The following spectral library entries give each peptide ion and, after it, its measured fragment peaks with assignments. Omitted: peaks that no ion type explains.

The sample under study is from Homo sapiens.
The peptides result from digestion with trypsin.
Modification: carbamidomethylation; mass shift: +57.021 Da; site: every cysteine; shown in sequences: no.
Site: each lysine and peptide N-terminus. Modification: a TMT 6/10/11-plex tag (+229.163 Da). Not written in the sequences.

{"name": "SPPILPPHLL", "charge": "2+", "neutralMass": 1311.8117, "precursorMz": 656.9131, "peaks": [[110.072, 4827, "Imm-H"], [167.118, 416, "int. PP-CO"], [183.149, 302, "int. PI-CO"], [195.113, 520, "int. PP"], [211.144, 127, "int. PI"], [223.155, 715, "int. HL-CO"], [230.170, 1371, "tag ion"], [235.119, 1733, "int. PH"], [245.186, 116, "y2"], [251.150, 1271, "int. HL"], [289.207, 532, "a1"], [308.197, 1146, "int. PPI"], [317.202, 2642, "b1"], [332.172, 989, "int. PPH"], [348.203, 343, "int. PHL"], [382.245, 896, "y3"], [414.256, 380, "b2"], [421.281, 1370, "int. PPIL"], [445.255, 935, "int. LPPH"], [479.297, 607, "y4"], [483.312, 202, "a3"], [576.351, 2091, "y5"], [596.397, 2118, "a4"], [624.393, 7388, "b4"], [709.480, 1637, "a5"], [737.475, 10000, "b5"]]}
Confidence: 99%

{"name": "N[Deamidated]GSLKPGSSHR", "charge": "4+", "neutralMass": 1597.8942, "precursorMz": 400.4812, "peaks": [[110.072, 3691, "Imm-H"], [112.087, 229, "Imm-R-NH3"], [155.081, 417, "int. PG"], [157.108, 125, "y1-H2O"], [158.092, 439, "y1-NH3"], [175.119, 2600, "y1"], [225.098, 261, "int. SH"], [230.170, 10000, "tag ion"], [295.152, 434, "y2-NH3"], [312.178, 649, "y2"], [345.196, 450, "b1"], [374.224, 117, "a2"], [402.219, 933, "b2"], [461.256, 1627, "a3"], [466.204, 166, "int. PGSSH"], [471.240, 1122, "b3-H2O"], [486.241, 677, "y4"], [489.250, 4346, "b3"], [499.290, 160, "y7++"], [525.255, 237, "y5-H2O"], [526.238, 277, "y5-NH3"], [543.263, 2269, "y5"], [574.338, 341, "a4"], [602.333, 450, "b4"], [622.305, 208, "y6-H2O"], [640.316, 2539, "y6"], [931.599, 1127, "a5"], [959.601, 1438, "b5"]]}
Confidence: 99%